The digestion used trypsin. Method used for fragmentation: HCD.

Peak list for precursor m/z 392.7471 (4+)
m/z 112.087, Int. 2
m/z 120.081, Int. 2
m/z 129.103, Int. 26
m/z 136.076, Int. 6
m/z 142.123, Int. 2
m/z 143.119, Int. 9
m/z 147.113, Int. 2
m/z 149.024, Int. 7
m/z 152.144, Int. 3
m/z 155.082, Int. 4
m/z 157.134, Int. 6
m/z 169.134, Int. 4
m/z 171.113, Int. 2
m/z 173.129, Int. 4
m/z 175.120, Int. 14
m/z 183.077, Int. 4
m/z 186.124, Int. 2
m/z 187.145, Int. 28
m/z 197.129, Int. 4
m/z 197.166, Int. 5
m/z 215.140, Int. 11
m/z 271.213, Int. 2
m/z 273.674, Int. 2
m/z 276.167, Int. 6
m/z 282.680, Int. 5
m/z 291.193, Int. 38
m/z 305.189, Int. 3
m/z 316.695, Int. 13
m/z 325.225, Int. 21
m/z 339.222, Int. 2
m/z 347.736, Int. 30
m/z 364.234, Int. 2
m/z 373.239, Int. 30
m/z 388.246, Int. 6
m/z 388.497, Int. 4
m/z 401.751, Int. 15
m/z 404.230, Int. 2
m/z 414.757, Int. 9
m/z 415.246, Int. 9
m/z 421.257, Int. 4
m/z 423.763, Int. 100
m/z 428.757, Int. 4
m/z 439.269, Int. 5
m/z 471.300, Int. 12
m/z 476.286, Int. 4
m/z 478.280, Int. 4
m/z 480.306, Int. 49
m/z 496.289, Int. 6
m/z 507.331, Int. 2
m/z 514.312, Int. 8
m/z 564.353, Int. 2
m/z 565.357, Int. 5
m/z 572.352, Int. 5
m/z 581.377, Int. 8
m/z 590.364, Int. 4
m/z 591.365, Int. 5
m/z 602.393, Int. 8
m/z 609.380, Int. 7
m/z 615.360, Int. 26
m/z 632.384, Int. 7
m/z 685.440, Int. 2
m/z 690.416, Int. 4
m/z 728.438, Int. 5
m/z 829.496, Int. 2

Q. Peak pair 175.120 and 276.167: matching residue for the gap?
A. Subtraction gives 101.047, which matches the residue mass of threonine (T) (101.048).

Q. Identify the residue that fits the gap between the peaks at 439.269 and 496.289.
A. The spacing comes out at 57.020. That corresponds to glycine (G), residue mass 57.021.

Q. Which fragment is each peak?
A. 175.120 -> y1 | 276.167 -> y2 | 632.384 -> y5 | 316.695 -> y5++ | 373.239 -> y6++ | 423.763 -> y7++ | 480.306 -> y8++ | 565.357 -> y10++ | 183.077 -> b2 | 439.269 -> b4 | 496.289 -> b5 | 609.380 -> b6 | 305.189 -> b6++ | 415.246 -> y3-NH3 | 514.312 -> y4-NH3 | 615.360 -> y5-NH3 | 728.438 -> y6-NH3 | 364.234 -> y6-H2O++ | 829.496 -> y7-NH3 | 414.757 -> y7-H2O++ | 471.300 -> y8-H2O++ | 421.257 -> b4-H2O | 478.280 -> b5-H2O | 591.365 -> b6-H2O | 155.082 -> a2 | 581.377 -> a6 | 388.246 -> p-H2O++++ | 143.119 -> internal GL-CO | 171.113 -> internal GL | 186.124 -> internal KG | 187.145 -> internal LT-CO | 197.129 -> internal LT-H2O | 215.140 -> internal LT | 112.087 -> immonium R-NH3 | 388.497 -> p-H2O++++ 13C

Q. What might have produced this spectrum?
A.
* [Gln->pyro-Glu]-QAKKGLLTLTVRTR (confident)